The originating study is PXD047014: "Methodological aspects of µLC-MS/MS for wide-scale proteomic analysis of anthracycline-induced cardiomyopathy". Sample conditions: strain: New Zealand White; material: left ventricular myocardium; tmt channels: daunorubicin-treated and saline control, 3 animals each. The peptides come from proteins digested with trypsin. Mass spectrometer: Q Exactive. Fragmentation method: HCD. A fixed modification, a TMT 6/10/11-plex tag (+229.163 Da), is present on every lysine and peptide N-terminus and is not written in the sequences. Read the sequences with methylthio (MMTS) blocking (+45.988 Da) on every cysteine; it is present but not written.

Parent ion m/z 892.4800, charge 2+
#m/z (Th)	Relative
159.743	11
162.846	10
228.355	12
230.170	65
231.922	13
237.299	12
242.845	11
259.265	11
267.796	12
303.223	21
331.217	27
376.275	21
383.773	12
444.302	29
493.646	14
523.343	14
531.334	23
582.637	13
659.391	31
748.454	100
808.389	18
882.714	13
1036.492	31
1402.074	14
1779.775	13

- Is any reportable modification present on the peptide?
  Negative.

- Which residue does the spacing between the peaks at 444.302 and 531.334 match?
  Here the gap is 87.032, a match for serine (S) with its residue mass of 87.032.

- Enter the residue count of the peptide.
  Number of residues: 13.

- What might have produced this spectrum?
  * TLSGACLDPGAFK 0.99

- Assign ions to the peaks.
  230.17,tag ion
303.22,a1
331.22,b1
376.28,y1
444.30,b2
523.34,y2
531.33,b3
659.39,b5
748.45,y5
808.39,b6
1036.49,b8

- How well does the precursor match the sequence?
  Calculated m/z: 892.4780; error: +2.3 ppm.

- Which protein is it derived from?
  Electron transfer flavoprotein-ubiquinone oxidoreductase (ETFDH, U3KM78), residues 113 to 125.